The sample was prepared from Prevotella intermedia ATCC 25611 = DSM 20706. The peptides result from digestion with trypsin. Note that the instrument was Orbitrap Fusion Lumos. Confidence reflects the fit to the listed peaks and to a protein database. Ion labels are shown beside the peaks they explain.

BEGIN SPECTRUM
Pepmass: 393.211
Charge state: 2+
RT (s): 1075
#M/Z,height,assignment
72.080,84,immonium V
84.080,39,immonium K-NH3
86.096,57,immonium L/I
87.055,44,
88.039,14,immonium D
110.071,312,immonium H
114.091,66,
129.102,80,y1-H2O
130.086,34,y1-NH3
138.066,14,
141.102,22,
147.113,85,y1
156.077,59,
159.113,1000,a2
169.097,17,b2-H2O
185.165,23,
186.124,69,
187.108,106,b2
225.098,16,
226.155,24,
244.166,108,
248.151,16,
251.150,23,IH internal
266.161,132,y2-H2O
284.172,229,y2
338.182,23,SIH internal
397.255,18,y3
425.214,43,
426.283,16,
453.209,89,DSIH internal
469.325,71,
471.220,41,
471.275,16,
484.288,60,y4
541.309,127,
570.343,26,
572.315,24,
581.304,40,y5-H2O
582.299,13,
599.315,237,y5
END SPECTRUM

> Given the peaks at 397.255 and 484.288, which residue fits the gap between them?
The gap amounts to 87.033; the matching residue is serine (S) at residue mass 87.032.

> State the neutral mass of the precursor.
In daltons, 784.407, from (m/z − 1.00728) × 2.

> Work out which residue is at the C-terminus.
That is lysine (K).

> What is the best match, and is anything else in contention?
SVDSIHK
Confidence: 0.99